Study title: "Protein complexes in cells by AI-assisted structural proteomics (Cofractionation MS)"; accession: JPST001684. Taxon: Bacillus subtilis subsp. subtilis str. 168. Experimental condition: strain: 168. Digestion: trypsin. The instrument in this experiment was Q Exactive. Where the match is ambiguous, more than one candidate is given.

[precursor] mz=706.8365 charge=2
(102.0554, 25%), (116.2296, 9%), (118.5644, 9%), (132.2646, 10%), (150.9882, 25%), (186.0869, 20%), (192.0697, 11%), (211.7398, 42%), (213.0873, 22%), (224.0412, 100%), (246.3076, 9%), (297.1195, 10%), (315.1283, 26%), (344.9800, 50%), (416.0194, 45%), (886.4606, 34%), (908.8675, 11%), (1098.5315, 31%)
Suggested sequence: QGEPDPESNQALK
Probability correct: 90%
Also possible: none
Modifications: none
Elemental formula: C58H93N17O24
Explained intensity: 30%
Protein match: Probable transcriptional regulatory protein YeeI (yeeI, O31509)
Position in protein: 36-48
Organism: Bacillus subtilis
Measured neutral mass: 1411.658 Da
Residues the ladder does not order: Q1-G2, P4-D5, P6-K13
Annotation:
y8 886.4606
y10 1098.5315
b3 315.1283
imm E 102.0554
b2 186.0869
b3-H2O 297.1195